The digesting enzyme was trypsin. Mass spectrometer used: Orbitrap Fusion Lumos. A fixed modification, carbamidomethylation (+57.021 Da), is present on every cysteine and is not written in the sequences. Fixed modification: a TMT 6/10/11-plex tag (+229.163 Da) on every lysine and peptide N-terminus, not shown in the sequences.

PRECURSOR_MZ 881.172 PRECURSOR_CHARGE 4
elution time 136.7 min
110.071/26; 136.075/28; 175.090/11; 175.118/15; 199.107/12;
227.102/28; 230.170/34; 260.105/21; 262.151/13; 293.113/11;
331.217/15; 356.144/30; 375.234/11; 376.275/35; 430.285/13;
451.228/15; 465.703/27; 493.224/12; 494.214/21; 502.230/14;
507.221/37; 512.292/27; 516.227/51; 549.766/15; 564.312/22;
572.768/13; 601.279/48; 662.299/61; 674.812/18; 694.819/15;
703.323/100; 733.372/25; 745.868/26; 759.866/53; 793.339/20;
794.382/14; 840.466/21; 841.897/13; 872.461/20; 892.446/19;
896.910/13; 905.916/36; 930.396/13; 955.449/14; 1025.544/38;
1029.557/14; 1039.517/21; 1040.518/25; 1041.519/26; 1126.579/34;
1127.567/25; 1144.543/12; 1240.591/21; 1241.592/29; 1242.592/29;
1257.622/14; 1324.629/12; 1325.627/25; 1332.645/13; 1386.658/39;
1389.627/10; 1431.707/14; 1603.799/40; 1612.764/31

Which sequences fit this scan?
1. MGEDMHTIGFGIYEVPEEMTGQTNIHLSR (99%)

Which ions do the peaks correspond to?
110.071: H immonium, 136.075: Y immonium, 175.118: y1, 199.107: internal-PE-CO, 227.102: internal-PE, 230.170: tag ion, 262.151: y2, 293.113: internal-YE, 356.144: internal-PEE, 375.234: y3, 465.703: b6 2+, 507.221: b7-H2O 2+, 512.292: y4, 516.227: b7 2+, 572.768: b8 2+, 601.279: b9 2+, 662.299: b4, 674.812: b10 2+, 703.323: b11 2+, 759.866: b12 2+, 793.339: b5, 840.466: y7, 896.910: b14-H2O 2+, 905.916: b14 2+, 930.396: b6, 955.449: b15 2+, 1025.544: y9, 1257.622: y11, 1612.764: y14